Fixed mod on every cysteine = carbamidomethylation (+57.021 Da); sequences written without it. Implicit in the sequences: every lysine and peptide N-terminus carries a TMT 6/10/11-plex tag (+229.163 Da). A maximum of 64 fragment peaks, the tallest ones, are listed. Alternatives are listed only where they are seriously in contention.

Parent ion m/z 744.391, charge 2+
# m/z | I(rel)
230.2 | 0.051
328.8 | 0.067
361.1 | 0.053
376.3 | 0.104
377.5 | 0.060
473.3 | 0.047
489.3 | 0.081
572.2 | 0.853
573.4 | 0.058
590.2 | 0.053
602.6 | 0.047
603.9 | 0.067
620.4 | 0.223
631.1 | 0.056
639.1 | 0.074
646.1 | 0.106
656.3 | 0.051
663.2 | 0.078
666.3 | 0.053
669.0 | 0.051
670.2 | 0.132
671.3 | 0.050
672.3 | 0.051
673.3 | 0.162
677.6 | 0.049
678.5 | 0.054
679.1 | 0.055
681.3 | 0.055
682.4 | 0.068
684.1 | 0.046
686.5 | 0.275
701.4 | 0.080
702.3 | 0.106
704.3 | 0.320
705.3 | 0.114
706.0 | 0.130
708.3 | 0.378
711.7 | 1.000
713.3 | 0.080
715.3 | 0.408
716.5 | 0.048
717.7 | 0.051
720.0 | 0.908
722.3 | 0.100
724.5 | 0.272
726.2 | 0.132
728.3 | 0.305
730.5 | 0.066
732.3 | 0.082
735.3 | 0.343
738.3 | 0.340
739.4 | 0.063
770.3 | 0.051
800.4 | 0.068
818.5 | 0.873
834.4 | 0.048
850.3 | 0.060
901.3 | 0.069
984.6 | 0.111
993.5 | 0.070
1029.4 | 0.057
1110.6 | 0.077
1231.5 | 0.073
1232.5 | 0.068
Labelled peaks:
ion	m/z
y1 +K	376.3
y3 +PF	620.4
y5 +PT	818.5
b3 +MGA	489.3
b4 +T(+79.97)	670.2
y5-18	800.4
y8-17	1110.6
b4-98	572.2
b6-98	770.3
precursor-18(2+)	735.3
b4-98 isotope	573.4
b4 isotope	671.3
Candidate: MGAT(+79.97)PTPFK 0.98
Elemental formula: C59[13C]8H109N12[15N]2O19PS
Explained intensity: 29%
Cleavages seen: 4 of 8
Protein's organism: Homo sapiens

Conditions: The sample material stems from Homo sapiens. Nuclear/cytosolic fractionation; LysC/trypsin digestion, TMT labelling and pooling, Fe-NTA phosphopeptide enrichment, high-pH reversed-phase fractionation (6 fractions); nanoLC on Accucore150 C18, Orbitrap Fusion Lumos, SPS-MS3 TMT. Recorded for this sample: strain: HEK293T; material: cells; extract: phosphopeptide enrichment (Fe-NTA); fraction: 1. The peptides result from digestion with trypsin. Recorded with CID fragmentation (instrument: Orbitrap Fusion Lumos). Fragment m/z values are accurate only to about 0.5.